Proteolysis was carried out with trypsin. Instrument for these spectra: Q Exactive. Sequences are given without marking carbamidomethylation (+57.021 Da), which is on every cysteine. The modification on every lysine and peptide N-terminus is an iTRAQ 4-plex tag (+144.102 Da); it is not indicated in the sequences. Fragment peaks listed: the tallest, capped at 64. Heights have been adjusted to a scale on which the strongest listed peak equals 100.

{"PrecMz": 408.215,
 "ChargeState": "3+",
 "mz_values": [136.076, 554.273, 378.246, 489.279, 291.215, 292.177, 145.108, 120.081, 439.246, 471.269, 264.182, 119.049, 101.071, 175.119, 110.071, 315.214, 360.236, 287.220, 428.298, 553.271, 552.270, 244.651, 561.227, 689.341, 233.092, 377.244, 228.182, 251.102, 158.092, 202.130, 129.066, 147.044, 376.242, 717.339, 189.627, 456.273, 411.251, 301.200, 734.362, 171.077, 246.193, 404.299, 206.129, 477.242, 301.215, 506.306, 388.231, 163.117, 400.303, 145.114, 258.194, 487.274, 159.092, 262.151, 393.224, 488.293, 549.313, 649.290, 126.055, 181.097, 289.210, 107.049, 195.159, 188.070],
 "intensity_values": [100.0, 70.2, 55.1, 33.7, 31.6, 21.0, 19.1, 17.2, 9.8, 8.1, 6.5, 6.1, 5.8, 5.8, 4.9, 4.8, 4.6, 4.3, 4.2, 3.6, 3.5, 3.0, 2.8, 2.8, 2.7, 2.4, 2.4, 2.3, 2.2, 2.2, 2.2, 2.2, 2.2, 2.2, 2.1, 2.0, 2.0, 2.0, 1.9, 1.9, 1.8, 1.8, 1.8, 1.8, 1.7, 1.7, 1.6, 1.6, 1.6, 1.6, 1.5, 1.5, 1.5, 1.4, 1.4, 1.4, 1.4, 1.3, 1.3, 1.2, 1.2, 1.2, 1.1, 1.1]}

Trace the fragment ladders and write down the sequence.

Neutral mass 1221.623 Da (precursor m/z 408.215, 3+).

y series, C-terminal end first, starting from the mass of water plus a proton (19.018):
y1 291.215: +272.197 = K(+144.10)
y2 378.246: +87.031 = S
y3 506.306: +128.060 = Q
Delta (MH+ - last y): 716.32 = a gap, left open

b series | from N-terminus | start H+ (1.007):
b1 292.177: +291.170 = F with the terminal +144.10
b2 439.246: +147.069 = F
b3 554.273: +115.027 = D
b4 717.339: +163.066 = Y
Mass difference, last b ion to MH+ minus H2O: 487.28 = a gap, left open

matched_peptide = FFDYQSK; calculated_mass = 1221.627 Da.

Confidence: almost certain, 98%
Peak annotations:
m/z 291.215: y1
m/z 378.246: y2
m/z 189.627: y2 2+
m/z 506.306: y3
m/z 292.177: b1
m/z 439.246: b2
m/z 554.273: b3
m/z 717.339: b4
m/z 360.236: y2-H2O
m/z 488.293: y3-H2O
m/z 489.279: y3-NH3
m/z 244.651: y3-H2O 2+
m/z 264.182: a1
m/z 411.251: a2
m/z 689.341: a4
m/z 101.071: immonium Q
m/z 120.081: immonium F
m/z 136.076: immonium Y
m/z 145.108: whole tag